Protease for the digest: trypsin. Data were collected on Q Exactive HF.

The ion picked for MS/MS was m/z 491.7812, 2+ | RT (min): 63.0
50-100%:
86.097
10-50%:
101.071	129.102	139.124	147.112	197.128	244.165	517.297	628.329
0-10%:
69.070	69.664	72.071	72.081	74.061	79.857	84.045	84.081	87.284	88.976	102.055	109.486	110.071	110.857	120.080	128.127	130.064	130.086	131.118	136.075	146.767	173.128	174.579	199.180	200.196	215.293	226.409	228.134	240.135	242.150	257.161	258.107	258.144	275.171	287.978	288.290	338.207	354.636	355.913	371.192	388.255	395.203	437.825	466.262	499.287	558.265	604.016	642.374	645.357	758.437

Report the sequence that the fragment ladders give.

The precursor is at m/z 491.7812, its charge is 2+, and its neutral mass is 981.548 Da.

y series from the C-terminal end, starting value H2O + H+ (19.018):
y1 147.112: +128.094 = K
y2 275.171: +128.059 = Q
y3 388.255: +113.084 = L/I
y4 517.297: +129.042 = E
y5 645.357: +128.060 = Q
y6 758.437: +113.080 = L/I
Gap from the last y ion to MH+: 224.12 = an unread stretch

b ladder as read from the N-terminus, with a proton (1.007) as the base:
b? 338.207: +337.200 = an unread stretch
b? 466.262: +128.055 = Q

That gives <224.12>LQELQK; these steps do not settle the rest. Read L as L or I.

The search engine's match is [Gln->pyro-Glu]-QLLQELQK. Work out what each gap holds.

224.12: [Gln->pyro-Glu]-QL, 224.116 by calculation
Calculated mass 981.549 Da; observed 981.548 Da.

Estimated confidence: 99%
Peak identities:
86.097 → immonium L/I
517.297 → y4
628.329 → y5-NH3
147.112 → y1
101.071 → immonium Q
197.128 → a2
129.102 → y1-H2O
84.081 → immonium K-NH3
645.357 → y5
258.144 → y2-NH3
242.150 → int. LQ
130.086 → y1-NH3
84.045 → a1
388.255 → y3
338.207 → b3
257.161 → y2-H2O
371.192 → int. LQE
275.171 → y2
499.287 → y4-H2O
758.437 → y6
258.107 → int. QE
466.262 → b4
102.055 → immonium E